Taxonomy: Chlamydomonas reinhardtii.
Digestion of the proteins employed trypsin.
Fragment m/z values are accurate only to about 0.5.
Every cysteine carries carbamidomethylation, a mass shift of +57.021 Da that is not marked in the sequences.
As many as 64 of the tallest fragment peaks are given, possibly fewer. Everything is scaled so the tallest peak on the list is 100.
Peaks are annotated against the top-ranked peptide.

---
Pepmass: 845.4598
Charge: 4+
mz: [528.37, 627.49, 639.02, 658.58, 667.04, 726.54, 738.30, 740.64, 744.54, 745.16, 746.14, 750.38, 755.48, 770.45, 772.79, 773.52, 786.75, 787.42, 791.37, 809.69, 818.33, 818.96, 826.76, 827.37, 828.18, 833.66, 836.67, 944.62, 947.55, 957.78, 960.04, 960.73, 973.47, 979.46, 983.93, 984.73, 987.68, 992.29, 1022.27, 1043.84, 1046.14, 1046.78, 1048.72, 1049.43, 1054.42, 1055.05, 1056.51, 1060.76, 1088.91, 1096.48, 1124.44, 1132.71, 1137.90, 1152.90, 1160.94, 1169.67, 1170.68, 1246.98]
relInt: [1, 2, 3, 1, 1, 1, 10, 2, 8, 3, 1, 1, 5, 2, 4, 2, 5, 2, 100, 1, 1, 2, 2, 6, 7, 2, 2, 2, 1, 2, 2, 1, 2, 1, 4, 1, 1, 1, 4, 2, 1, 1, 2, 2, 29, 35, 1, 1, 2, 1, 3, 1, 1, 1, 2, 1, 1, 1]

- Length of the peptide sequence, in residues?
  Its length is 29 residues.

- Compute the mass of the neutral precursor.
  It is 3377.810 Da, since (m/z − 1.00728) × 4 gives that value.

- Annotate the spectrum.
  627.49 y5, 944.62 y8, 639.02 y16+++, 1124.44 y19++, 1054.42 y27+++

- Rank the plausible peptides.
  AFPDAYVRLVAFDNQKQVQIMGFLVQRPK (0.99)